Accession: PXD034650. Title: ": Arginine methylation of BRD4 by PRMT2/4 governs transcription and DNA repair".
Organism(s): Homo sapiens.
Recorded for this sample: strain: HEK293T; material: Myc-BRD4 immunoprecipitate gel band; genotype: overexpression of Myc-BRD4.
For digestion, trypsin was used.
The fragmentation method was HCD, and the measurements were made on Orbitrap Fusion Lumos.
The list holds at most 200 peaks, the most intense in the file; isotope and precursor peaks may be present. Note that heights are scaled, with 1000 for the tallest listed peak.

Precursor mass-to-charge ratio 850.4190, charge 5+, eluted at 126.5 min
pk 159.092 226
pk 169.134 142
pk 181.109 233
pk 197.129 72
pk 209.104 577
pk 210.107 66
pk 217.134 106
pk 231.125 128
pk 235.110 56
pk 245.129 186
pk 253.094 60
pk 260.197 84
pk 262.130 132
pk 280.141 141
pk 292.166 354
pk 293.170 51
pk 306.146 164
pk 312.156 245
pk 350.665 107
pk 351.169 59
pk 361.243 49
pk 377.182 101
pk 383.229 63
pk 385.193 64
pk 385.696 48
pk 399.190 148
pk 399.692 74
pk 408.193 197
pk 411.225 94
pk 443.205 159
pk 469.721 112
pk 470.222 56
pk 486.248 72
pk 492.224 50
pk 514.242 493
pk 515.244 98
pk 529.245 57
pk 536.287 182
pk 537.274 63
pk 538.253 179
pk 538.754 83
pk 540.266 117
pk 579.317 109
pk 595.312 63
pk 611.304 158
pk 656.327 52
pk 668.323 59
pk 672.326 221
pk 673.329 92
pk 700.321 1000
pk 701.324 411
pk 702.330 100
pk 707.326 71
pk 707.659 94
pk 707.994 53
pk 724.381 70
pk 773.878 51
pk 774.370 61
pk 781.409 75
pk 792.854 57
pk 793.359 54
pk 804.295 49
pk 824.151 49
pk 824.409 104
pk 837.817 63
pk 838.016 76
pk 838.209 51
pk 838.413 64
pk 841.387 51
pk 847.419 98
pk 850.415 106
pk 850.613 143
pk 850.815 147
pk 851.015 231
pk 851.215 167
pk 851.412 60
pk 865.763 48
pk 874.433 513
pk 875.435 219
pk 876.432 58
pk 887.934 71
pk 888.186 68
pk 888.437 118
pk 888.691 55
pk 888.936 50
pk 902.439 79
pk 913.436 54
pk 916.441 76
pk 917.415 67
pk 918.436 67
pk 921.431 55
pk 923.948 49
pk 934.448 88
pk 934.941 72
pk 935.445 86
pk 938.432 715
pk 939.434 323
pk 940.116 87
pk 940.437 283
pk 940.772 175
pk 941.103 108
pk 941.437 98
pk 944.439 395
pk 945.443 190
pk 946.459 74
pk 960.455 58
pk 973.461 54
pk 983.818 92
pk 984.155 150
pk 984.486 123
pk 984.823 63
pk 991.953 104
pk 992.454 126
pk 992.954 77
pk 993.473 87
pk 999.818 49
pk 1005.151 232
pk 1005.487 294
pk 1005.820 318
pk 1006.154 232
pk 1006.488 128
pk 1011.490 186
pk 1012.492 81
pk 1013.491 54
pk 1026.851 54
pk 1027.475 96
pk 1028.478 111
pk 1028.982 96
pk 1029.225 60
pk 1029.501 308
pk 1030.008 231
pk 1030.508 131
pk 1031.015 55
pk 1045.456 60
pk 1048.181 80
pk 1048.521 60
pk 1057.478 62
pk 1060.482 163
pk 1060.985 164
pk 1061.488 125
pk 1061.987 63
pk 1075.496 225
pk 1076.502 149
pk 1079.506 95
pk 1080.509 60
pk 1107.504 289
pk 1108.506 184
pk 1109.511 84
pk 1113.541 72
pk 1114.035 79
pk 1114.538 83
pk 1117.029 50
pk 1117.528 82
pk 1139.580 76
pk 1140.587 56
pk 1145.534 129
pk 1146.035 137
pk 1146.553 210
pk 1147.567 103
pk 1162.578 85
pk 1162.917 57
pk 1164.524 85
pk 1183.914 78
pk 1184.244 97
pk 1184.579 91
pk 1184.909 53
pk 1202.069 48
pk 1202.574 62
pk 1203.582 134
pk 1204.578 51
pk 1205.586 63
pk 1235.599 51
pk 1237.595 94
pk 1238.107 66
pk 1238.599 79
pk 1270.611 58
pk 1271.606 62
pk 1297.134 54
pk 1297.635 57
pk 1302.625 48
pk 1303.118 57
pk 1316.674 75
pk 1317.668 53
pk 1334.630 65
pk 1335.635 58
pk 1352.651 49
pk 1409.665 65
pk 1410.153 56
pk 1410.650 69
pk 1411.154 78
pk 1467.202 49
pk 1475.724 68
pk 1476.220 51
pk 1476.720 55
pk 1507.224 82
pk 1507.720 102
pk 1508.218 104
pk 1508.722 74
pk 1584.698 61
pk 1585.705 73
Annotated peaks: 260.20: y2 +IK; 361.24: y3 +T; 595.31: y5 +M(ox)S; 841.39: y7 +MD; 938.43: y8 +P; 469.72: y8++; 1075.50: y9 +H; 538.25: y9++; 1203.58: y10 +K; 1316.67: y11 +I; 934.45: y15++; 991.95: y16++ +D; 1060.48: y17++ +H; 707.33: y17+++; 1117.03: y18++ +L; 1145.53: y19++ +G; 1202.07: y20++ +L; 1237.60: y21++ +A; 1507.22: y26++; 1005.15: y26+++; 209.10: b2 +HA; 280.14: b3 +A; 443.21: b4 +Y; 514.24: b5 +A; 700.32: b6 +W; 350.67: b6++; 399.19: b7++ +P; 944.44: b8 +F; 1107.50: b9 +Y; 1235.60: b10 +K; 773.88: b13++ +PVD; 887.93: b15++ +VE; 1352.65: b23++; 874.43: y8-CH4SO; 1011.49: y9-CH4SO; 1057.48: y9-H2O; 529.25: y9-H2O++; 902.44: y15-CH4SO++; 1113.54: y19-CH4SO++; 262.13: b3-H2O; 181.11: a2; 486.25: a5; 672.33: a6; 1079.51: a9; 850.42: precursor^5; 169.13: int. PV-CO; 197.13: int. PV; 217.13: int. PF-CO; 235.11: int. AY; 245.13: int. PF; 253.09: int. HD; 292.17: int. YK; 306.15: int. AAY; 312.16: int. PVD; 377.18: int. AAYA; 408.19: int. PFY; 411.23: int. PVDV; 492.22: int. AYAW; 536.29: int. PFYK; 540.27: int. PVDVE; 611.30: int. PVDVEA; 159.09: immonium W; 210.11: b2 isotope; 293.17: int. YK isotope; 351.17: b6++ isotope; 399.69: b7++ isotope; 470.22: y8++ isotope; 515.24: b5 isotope; 538.75: y9++ isotope; 673.33: a6 isotope; 701.32: b6 isotope; 702.33: b6 2nd isotope; 707.66: y17+++ isotope; 707.99: y17+++ 2nd isotope; 850.61: precursor^5 isotope; 850.82: precursor^5 2nd isotope; 851.02: precursor^5 3rd isotope; 875.44: y8-CH4SO isotope; 876.43: y8-CH4SO 2nd isotope; 888.44: b15++ isotope; 888.94: b15++ 2nd isotope; 939.43: y8 isotope; 940.44: y8 2nd isotope; 941.44: y8 3rd isotope; 945.44: b8 isotope; 992.45: y16++ isotope; 992.95: y16++ 2nd isotope; 1005.49: y26+++ isotope; 1005.82: y26+++ 2nd isotope; 1006.15: y26+++ 3rd isotope; 1012.49: y9-CH4SO isotope; 1013.49: y9-CH4SO 2nd isotope; 1060.99: y17++ isotope; 1061.49: y17++ 2nd isotope; 1061.99: y17++ 3rd isotope; 1076.50: y9 isotope; 1080.51: a9 isotope; 1108.51: b9 isotope; 1109.51: b9 2nd isotope; 1114.04: y19-CH4SO++ isotope; 1114.54: y19-CH4SO++ 2nd isotope; 1117.53: y18++ isotope; 1146.04: y19++ isotope; 1202.57: y20++ isotope; 1204.58: y10 isotope; 1205.59: y10 2nd isotope; 1238.11: y21++ isotope; 1238.60: y21++ 2nd isotope; 1317.67: y11 isotope; 1507.72: y26++ isotope; 1508.22: y26++ 2nd isotope; 1508.72: y26++ 3rd isotope
Proposed peptides:
  HAAYAWPFYKPVDVEALGLHDYC(cam)DIIKHPMDM(ox)STIK, probability 50%
  HAAYAWPFYKPVDVEALGLHDYC(cam)DIIKHPM(ox)DMSTIK, probability 45%
Protein: Bromodomain-containing protein 4 (BRD4, O60885)